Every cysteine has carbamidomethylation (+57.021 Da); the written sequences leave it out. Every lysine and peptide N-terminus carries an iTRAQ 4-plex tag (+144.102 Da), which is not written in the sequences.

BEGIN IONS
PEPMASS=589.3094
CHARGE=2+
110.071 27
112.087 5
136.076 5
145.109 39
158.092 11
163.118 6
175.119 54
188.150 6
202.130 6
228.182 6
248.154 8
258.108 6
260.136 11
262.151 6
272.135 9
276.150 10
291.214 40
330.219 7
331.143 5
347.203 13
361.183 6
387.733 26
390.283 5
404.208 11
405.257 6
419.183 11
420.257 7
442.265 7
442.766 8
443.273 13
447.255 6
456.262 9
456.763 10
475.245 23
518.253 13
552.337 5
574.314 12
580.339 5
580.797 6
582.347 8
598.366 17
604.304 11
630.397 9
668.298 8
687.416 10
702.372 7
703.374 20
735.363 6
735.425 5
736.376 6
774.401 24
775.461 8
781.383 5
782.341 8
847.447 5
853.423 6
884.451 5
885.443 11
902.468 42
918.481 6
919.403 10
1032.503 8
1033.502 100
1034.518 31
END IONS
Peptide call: MQAVQEATR
Confidence: 99%
PTMs: only the fixed ones
Molecular formula: C45[13C]3H84N15[15N]O16S
Calculated mass: 1176.6043 Da
Precursor mass error: -0.0 ppm
Bonds covered: 7 of 8
Species: Mus musculus
Precursor neutral mass: 1176.604 Da
Ions assigned: imm. R-NH3 112.09; whole tag 145.11; y1-NH3 158.09; y1 175.12; a1 248.15; b1 276.15; y3 347.20; b2 404.21; a3 447.26; b3 475.25; b4 574.31; precursor-NH3 2+ 580.80; y5 604.30; b5 702.37; y6 703.37

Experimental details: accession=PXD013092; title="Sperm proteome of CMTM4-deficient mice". In terms of species, the sample is from Mus musculus. Proteins were digested with trypsin. MS instrument: Q Exactive.